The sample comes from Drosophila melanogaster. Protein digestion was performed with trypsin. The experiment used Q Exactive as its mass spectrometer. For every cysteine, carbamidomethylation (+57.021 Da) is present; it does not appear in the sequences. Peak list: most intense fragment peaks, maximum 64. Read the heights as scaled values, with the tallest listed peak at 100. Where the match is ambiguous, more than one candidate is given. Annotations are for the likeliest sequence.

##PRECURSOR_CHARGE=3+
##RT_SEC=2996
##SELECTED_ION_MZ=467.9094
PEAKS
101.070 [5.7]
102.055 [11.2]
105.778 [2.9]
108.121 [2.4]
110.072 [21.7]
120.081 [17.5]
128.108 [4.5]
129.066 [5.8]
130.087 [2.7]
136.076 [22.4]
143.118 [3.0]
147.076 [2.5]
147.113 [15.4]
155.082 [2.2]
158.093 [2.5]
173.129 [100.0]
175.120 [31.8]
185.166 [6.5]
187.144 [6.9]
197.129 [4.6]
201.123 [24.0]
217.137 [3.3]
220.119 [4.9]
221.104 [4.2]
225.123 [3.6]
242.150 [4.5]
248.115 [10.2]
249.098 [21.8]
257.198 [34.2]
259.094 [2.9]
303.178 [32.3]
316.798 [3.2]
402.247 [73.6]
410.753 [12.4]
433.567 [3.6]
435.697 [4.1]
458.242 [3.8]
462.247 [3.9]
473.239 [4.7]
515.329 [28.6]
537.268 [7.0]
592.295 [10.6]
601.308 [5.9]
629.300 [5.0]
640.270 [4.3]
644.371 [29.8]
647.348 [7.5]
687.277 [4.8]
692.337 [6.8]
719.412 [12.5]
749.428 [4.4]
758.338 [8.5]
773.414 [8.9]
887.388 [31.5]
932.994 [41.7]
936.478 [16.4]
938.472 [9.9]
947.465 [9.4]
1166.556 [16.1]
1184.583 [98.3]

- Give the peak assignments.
  - immonium Q, 101.070
- immonium E, 102.055
- immonium H, 110.072
- immonium Y, 136.076
- y1-NH3, 158.093
- a2, 173.129
- y1, 175.120
- b2, 201.123
- int. LQ, 242.150
- int. EE, 259.094
- y2, 303.178
- y3, 402.247
- y4, 515.329
- y8++, 537.268
- y9-H2O++, 592.295
- y9++, 601.308
- b5, 629.300
- y5, 644.371
- b6, 758.338
- y6, 773.414
- b7, 887.388
- y7, 936.478
- y9-NH3, 1184.583

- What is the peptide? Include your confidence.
  1. SLQHYEEIVQR: high, 99%

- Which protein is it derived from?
  Uncharacterized protein (Dmel\CG13872, A1ZBQ7), residues 74 to 84 (shared; other genes: 1).

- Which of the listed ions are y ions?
  y1, y2, y3, y4, y5, y6, y7, y8 and y9.

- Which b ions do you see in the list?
  b2, b5, b6 and b7.